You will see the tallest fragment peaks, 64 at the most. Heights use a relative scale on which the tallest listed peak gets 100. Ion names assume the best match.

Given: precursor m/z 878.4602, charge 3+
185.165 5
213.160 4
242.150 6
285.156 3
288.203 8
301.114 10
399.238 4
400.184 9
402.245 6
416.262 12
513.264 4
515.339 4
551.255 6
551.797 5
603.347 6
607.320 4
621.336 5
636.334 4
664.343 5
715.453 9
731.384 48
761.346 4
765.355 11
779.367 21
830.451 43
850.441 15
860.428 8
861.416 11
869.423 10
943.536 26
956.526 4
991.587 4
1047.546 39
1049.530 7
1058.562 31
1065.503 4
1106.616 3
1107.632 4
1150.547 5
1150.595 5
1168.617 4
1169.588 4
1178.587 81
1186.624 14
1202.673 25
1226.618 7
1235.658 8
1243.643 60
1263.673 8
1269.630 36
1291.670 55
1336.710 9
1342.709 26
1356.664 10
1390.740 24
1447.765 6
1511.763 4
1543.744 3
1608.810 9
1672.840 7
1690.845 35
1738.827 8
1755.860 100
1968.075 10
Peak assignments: 288.203: y2+, 416.262: y3+, 731.384: y5+, 830.451: y6+, 943.536: y7+, 1058.562: y8+, 1186.624: y9+, 1243.643: y10+, 1342.709: y11+, 242.150: b2+, 621.336: b5+, 1047.546: b9+, 1178.587: b10+, 1291.670: b11+, 1390.740: b12+, 1447.765: b13+, 1690.845: b15+, 399.238: y3-NH3+, 1168.617: y9-H2O+, 1169.588: y9-NH3+, 1226.618: y10-NH3+, 1672.840: b15-H2O+, 1150.595: a10+, 1263.673: a11+, 185.165: internal IV-CO, 213.160: internal IV, 285.156: internal VGQ, 301.114: internal GQD, 400.184: internal VGQD
Candidate: LQVE[Methyl]HPVTEMIVGQDLVEWQIR, probability 55% or LQVEHPVTE[Methyl]MIVGQDLVEWQIR, probability 30%
Localization is not certain.
Measured neutral mass: 2632.359 Da

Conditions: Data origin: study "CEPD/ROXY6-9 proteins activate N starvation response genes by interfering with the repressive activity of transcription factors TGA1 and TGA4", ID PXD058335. Sample: Arabidopsis thaliana. The sample: strain: Col-0; material: root; treatment: biotin 150 µM, 1 h; extract: streptavidin pull-down of biotinylated proteins. Enzymatic digestion was performed using trypsin. What were the spectra measured on? Q Exactive HF. Note that fragments of known charge are reported as if singly charged.